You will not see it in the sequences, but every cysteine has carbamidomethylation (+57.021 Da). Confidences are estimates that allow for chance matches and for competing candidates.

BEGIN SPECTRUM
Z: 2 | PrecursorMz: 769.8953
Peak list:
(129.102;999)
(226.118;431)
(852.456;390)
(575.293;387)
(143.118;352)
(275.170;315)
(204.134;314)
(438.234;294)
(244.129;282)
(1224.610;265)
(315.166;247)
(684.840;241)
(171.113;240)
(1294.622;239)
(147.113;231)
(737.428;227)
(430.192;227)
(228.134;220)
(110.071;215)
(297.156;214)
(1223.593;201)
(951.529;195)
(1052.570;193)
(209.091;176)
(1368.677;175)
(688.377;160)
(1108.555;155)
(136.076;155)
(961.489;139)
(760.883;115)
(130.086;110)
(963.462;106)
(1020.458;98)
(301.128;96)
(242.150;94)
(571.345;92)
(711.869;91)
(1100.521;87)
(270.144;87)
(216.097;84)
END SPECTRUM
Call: GLGSGDTVDSSIFRK (confidence 0.99)
Modifications: none | Precursor error: +1.6 ppm | Share of listed intensity explained: 56% | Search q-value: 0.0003 | Stretches of unproven order: G1-L2, G5-D6, S10-R14
Identified fragments: y1-H2O = 129.102 | y1-NH3 = 130.086 | a2 = 143.118 | y1 = 147.113 | b2 = 171.113 | b3 = 228.134 | b4-H2O = 297.156 | b4 = 315.166 | y10-H2O(2+) = 575.293 | y13(2+) = 684.840 | y6 = 737.428 | parent-H2O(2+) = 760.883 | y7 = 852.456 | y8 = 951.529 | y9 = 1052.570 | y11 = 1224.610 | y12-NH3 = 1294.622 | y13 = 1368.677

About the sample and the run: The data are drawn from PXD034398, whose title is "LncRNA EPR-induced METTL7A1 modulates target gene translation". The origin of the sample is Mus musculus. Proteins were digested with trypsin. Instrument = Q Exactive.